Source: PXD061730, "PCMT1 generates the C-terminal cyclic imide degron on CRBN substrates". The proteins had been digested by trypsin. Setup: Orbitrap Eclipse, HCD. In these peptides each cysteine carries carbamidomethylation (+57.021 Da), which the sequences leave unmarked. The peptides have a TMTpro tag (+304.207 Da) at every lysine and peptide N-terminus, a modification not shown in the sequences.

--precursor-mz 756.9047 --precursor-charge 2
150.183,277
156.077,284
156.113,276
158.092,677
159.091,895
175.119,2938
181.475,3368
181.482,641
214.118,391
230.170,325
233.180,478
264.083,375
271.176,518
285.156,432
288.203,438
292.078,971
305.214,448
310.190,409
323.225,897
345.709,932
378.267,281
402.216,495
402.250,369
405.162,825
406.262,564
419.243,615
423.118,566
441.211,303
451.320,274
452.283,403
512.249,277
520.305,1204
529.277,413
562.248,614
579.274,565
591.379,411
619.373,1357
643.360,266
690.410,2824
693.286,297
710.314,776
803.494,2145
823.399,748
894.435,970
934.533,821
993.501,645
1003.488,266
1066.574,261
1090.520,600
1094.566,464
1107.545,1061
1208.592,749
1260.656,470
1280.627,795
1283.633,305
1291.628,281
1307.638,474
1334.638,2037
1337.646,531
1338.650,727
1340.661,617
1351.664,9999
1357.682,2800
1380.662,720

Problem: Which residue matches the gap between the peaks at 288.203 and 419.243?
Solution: The gap amounts to 131.040; the matching residue is methionine (M) at residue mass 131.040.

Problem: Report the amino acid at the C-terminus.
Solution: Arginine, i.e. R.

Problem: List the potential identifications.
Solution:
1. TNVALMCMLR (confidence 99%)

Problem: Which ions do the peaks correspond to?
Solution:
mz,ion
158.092,y1-NH3
175.119,y1
271.176,y2-NH3
285.156,int NVA
288.203,y2
305.214,intact tag
378.267,a1
402.216,y3-NH3
405.162,int LMC
406.262,b1
419.243,y3
423.118,int MCM
520.305,b2
562.248,y4-NH3
579.274,y4
591.379,a3
619.373,b3
690.410,b4
693.286,y5-NH3
710.314,y5
803.494,b5
823.399,y6
894.435,y7
934.533,b6
993.501,y8
1066.574,a7
1090.520,y9-NH3
1094.566,b7
1107.545,y9

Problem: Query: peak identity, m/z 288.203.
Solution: That's y2 at m/z 288.203, in other words the last 2 residues (LR), charge 1+.